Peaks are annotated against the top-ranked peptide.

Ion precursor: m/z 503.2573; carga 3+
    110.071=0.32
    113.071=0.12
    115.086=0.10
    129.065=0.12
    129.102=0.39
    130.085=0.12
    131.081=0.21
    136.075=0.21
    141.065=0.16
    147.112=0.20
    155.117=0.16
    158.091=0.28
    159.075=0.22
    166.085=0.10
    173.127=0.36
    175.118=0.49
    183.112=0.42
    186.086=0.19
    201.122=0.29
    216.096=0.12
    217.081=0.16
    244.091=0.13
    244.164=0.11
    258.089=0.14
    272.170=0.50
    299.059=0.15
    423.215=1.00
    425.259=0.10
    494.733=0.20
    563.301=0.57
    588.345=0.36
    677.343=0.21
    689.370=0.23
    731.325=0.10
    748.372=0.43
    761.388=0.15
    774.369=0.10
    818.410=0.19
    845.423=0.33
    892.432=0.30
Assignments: 175.118 (y1+); 272.170 (y2+); 563.301 (y5+); 677.343 (y6+); 892.432 (y8+); 201.122 (b2+); 158.091 (y1-NH3+); 183.112 (b2-H2O+); 173.127 (a2+); 110.071 (imm. H)
Putative IDs: {"LSSSLQSQNPGHPR": 0.90}
Formula: C62H102N22O22; Calculated mass: 1506.7539 Da; Mass error: -2.5 ppm; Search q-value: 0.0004; Protein: Signal recognition particle subunit SRP72 (SRP72, A0A671UWD8); Protein positions: 322-335; Organism: Sparus aurata; Observed mass: 1506.750 Da; Residues the ladder does not order: L1-S2, S3-Q6, S7-Q8, P10-H12

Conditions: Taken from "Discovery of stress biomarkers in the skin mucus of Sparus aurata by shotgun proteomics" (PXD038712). Taxon: Sparus aurata. Sample details: material: skin mucus; treatment: repeated net-handling. Cleavage enzyme: trypsin. The mass spectrometer used for acquisition was Q Exactive.